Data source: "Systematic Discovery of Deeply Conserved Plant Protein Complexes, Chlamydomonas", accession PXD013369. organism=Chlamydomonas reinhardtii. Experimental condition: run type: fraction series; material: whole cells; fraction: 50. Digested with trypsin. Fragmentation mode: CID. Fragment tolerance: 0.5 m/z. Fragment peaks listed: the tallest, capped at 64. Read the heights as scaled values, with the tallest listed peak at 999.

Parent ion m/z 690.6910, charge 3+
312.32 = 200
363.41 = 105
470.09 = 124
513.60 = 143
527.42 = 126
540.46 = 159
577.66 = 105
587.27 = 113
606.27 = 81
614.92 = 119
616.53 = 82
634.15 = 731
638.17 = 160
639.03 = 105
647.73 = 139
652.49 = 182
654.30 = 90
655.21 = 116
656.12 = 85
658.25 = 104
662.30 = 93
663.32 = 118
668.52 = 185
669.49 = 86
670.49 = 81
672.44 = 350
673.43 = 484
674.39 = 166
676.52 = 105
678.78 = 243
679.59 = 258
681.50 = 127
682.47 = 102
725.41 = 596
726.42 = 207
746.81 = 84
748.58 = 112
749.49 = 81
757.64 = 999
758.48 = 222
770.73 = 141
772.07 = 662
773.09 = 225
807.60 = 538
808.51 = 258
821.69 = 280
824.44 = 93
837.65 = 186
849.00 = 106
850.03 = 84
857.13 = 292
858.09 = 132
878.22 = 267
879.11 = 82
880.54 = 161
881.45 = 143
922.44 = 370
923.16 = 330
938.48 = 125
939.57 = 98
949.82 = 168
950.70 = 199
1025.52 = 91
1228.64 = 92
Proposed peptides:
1. EWLKPIMFSGGVGQIDHR - 99%
Precursor mass error: -0.2 ppm
Backbone bonds with an ion: 12 of 17
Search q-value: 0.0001
Organism: Chlamydomonas reinhardtii
Order not fixed by the main ion series: E1-W2, M7-F8, I15-D16, H17-R18
Fragment matches: 312.32 y2, 540.46 y4, 668.52 y5, 725.41 y6, 363.41 y6(2+), 824.44 y7, 938.48 y9, 470.09 y9(2+), 1025.52 y10, 513.60 y10(2+), 652.49 y12(2+), 757.64 y14(2+), 821.69 y15(2+), 878.22 y16(2+), 654.30 b5, 673.43 b12(2+), 807.60 y7-17, 669.49 y5+i, 726.42 y6+i, 808.51 y7-17+i